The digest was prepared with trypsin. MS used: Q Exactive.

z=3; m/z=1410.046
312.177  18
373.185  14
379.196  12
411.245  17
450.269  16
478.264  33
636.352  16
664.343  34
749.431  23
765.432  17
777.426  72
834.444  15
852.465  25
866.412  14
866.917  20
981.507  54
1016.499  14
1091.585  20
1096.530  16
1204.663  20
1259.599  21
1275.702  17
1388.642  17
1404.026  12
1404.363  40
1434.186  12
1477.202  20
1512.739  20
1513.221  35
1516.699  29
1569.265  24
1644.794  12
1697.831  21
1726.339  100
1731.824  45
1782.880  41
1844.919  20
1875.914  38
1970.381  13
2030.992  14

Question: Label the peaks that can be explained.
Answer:
y2 +HR 312.177
y3 +V 411.245
y7 765.432
y8 +S 852.465
y9 +E 981.507
y10 +D 1096.530
y11 +Y 1259.599
y12 +E 1388.642
y13 +Q 1516.699
y14 +K 1644.794
y15 +S 1731.824
y15++ 866.412
y16 +I 1844.919
y17 +W 2030.992
y25++ 1477.202
y26++ +A 1512.739
y27++ +L 1569.265
y30++ +GSI 1697.831
y31++ +G 1726.339
y32++ +I 1782.880
y33++ +W 1875.914
b3 +KYS 379.196
b4 +V 478.264
b5 +W 664.343
b6 +I 777.426
b7 +G 834.444
b10 +GSI 1091.585
b11 +L 1204.663
b12 +A 1275.702
a4 450.269
a5 636.352
a6 749.431
precursor-H2O+++ 1404.026
precursor-NH3+++ 1404.363
int(SVW) 373.185
y15++ isotope 866.917

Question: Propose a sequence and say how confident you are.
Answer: KYSVWIGGSILASLSTFQQMWISKQEYDESGPSIVHR (almost certain, 99%)

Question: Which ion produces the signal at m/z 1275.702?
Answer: m/z 1275.702 is labelled b12, which refers to the first 12 residues (KYSVWIGGSILA), charge 1+.

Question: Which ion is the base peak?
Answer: The peak at m/z 1726.339 comes from y31++, that is, the last 31 residues (GGSILASLSTFQQMWISKQEYDESGPSIVHR), charge 2+.